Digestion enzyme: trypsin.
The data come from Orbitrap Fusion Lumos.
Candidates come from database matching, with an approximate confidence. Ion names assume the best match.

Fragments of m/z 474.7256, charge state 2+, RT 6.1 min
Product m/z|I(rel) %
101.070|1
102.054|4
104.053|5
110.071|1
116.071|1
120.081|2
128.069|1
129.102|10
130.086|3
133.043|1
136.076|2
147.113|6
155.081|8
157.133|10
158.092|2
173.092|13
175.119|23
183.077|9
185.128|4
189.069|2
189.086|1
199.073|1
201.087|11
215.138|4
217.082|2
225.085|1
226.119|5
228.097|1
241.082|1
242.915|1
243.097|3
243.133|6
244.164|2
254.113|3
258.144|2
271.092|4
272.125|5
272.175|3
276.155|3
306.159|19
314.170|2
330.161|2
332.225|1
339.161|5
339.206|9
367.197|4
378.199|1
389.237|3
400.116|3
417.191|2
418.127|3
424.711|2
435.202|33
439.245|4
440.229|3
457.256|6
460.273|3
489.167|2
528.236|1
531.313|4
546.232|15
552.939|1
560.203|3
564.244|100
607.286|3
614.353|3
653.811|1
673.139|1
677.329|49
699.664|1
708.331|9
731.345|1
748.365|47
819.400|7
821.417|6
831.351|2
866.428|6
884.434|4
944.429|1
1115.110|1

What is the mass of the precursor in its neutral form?
947.437 Da, calculated as (m/z − 1.00728) × 2.

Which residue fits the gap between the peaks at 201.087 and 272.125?
The spacing comes out at 71.038. That corresponds to alanine (A), residue mass 71.037.

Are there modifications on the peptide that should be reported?
None to report.

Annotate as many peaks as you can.
102.05 -> a1; 104.05 -> imm(M); 157.13 -> int AL-CO; 158.09 -> y1-NH3; 173.09 -> a2; 175.12 -> y1; 183.08 -> b2-H2O; 185.13 -> int AL; 201.09 -> b2; 215.14 -> int LE-CO; 243.13 -> int LE; 254.11 -> b3-H2O; 272.13 -> b3; 306.16 -> y2; 314.17 -> int ALE; 330.16 -> y5-H2O++; 367.20 -> b4-H2O; 417.19 -> y3-H2O; 435.20 -> y3; 546.23 -> y4-H2O; 564.24 -> y4; 677.33 -> y5; 731.35 -> y6-NH3; 748.37 -> y6; 819.40 -> y7

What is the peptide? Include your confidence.
EAALEEMR
Probability: 99%

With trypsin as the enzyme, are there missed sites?
The peptide contains none.